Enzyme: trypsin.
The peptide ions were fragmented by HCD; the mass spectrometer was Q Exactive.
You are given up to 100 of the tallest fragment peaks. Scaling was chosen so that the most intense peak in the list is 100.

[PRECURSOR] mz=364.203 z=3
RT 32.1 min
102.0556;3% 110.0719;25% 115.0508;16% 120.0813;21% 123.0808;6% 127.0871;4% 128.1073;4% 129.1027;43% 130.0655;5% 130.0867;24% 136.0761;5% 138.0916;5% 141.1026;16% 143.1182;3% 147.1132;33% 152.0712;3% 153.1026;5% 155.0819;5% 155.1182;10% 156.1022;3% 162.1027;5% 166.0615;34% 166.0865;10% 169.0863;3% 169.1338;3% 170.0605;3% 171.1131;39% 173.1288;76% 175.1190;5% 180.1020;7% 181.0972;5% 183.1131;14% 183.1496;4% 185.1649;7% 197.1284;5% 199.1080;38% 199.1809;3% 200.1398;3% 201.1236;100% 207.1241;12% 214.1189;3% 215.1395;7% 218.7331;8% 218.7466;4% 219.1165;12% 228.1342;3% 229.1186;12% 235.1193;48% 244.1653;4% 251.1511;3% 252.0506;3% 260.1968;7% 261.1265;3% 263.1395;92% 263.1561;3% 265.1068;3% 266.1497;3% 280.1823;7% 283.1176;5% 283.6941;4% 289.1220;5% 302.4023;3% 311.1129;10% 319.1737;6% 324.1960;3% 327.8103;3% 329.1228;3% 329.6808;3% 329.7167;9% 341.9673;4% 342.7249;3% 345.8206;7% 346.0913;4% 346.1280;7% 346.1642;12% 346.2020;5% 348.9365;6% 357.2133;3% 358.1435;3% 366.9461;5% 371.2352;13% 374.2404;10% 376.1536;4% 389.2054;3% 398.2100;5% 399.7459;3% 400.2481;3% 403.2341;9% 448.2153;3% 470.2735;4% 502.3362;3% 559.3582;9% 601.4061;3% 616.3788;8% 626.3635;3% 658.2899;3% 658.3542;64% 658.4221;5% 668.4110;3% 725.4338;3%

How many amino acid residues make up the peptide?
It has 8 residues.

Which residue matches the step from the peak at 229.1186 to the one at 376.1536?
Delta = 147.0350; match: methionine (M) with oxidation (residue mass 147.0354).

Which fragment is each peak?
147.1132 y1, 260.1968 y2, 374.2404 y3, 616.3788 y4, 229.1186 b2, 376.1536 b3, 129.1027 y1-H2O, 130.0867 y1-NH3, 357.2133 y3-NH3, 358.1435 b3-H2O, 201.1236 a2

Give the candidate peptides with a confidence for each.
DLM(ox)VK(gg)NIK [0.99]

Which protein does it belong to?
Polyglutamylase complex subunit TTLL1 (TTLL1, O95922), residues 75 to 82.

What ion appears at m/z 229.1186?
That's b2 at m/z 229.1186, in other words the first 2 residues (DL), charge 1+.

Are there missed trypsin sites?
None.

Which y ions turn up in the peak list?
y1, y2, y3 and y4.